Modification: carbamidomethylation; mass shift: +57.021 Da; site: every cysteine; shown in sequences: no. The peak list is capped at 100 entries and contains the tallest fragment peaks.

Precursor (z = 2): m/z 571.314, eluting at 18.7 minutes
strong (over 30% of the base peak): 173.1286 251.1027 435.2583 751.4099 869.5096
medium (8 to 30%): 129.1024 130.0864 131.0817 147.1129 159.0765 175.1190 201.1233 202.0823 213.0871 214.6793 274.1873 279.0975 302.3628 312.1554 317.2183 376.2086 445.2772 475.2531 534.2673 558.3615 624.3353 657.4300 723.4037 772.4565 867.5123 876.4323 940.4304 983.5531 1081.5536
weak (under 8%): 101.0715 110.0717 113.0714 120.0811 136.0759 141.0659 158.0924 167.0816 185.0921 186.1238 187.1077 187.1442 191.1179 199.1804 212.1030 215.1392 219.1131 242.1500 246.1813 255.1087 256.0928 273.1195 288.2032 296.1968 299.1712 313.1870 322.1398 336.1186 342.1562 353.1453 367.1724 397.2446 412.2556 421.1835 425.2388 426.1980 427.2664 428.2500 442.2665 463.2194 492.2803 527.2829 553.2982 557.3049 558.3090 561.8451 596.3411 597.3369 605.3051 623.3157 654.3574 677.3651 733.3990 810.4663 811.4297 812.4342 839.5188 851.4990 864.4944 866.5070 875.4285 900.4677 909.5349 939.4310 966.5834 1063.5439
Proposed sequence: ASNPDVIQAVK
Confidence: confident
Molecular formula: C49H84N14O17
Calculated monoisotopic mass: 1140.6139 Da
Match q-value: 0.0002
From protein: Phosphoglucosamine mutase (glmM, Q5ZRT4)
Protein positions: 385-395
Organism: Legionella pneumophila
Neutral mass: 1140.613 Da
Specificity: one end was not made by the enzyme
Residues whose order the peaks leave open: A1-S2
Fragment assignments: imm(Q) 101.0715, y1-18 129.1024, y1-17 130.0864, a2 131.0817, b2-18 141.0659, y1 147.1129, b2 159.0765, y2 246.1813, b3-18 255.1087, b3-17 256.0928, b3 273.1195, QAV internal 299.1712, PDV internal 312.1554, IQA internal 313.1870, y3 317.2183, b4-17 353.1453, VIQA internal 412.2556, PDVI internal 425.2388, NPDV internal 426.1980, y4-18 427.2664, y4-17 428.2500, y8^2 435.2583, y4 445.2772, y9^2 492.2803, y10-17^2 527.2829, PDVIQ internal 553.2982, y5 558.3615, PDVIQA internal 624.3353, y6 657.4300, y7 772.4565, y8-18 851.4990, y8 869.5096, y9 983.5531

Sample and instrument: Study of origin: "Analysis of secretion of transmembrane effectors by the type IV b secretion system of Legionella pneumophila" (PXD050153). Species of origin: Legionella pneumophila. Enzyme used for proteolysis: trypsin. How were the spectra acquired? On Q Exactive, using HCD.